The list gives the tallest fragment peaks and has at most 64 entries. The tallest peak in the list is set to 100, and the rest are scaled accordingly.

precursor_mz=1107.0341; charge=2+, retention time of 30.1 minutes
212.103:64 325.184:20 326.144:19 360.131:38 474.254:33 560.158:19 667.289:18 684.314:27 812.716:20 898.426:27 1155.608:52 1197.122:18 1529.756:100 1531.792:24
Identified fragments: int. NP = 212.103, int. PNI = 325.184, int. NNP = 326.144, b3 = 360.131, y4 = 474.254, b6-NH3 = 667.289, b6 = 684.314, y11 = 1155.608, y14 = 1529.756
Putative peptide: MNNPNIPNYPNVNVSAPETK 60%
Neutral mass: 2212.054 Da

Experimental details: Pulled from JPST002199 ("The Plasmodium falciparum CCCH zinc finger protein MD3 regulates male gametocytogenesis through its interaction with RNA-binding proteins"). Recorded for this sample: organism: Plasmodium falciparum. The enzyme used for digestion was trypsin. Fragment ions were generated by HCD.